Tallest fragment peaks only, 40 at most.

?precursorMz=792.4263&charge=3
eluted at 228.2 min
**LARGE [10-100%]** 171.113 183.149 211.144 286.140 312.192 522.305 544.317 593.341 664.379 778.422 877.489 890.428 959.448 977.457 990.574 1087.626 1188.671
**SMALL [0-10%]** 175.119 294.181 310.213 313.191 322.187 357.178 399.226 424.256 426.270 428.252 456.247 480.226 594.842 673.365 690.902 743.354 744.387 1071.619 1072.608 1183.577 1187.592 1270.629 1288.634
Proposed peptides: {"VADGLTDAFSPLTPIVNAASIFR": 0.99}
Monoisotopic mass: 2374.2533 Da
Precursor mass error: +1.6 ppm
Explained intensity: 93%
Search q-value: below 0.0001
Peak annotations: 1087.626 = y10, 778.422 = y7, 877.489 = y8, 544.317 = y10++, 183.149 = int PL-CO, 211.144 = int PL, 593.341 = y5, 959.448 = b10-H2O, 312.192 = int PLT, 664.379 = y6, 522.305 = y4, 977.457 = b10, 1188.671 = y11, 990.574 = y9, 890.428 = b9, 171.113 = b2, 286.140 = b3, 743.354 = b8, 594.842 = y11++, 1270.629 = b13-H2O, 399.226 = int SPLT, 175.119 = y1, 294.181 = int PLT-H2O, 428.252 = a5, 310.213 = int PIV, 690.902 = y13-H2O++, 456.247 = b5, 424.256 = int PIVN, 1187.592 = b12, 322.187 = y2, 1288.634 = b13, 357.178 = int ADGL

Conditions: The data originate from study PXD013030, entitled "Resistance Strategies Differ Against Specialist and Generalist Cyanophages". Sample conditions: organism: Synechococcus; treatment: cyanophage infection. For digestion, trypsin was used. Recorded with HCD fragmentation (instrument: Q Exactive).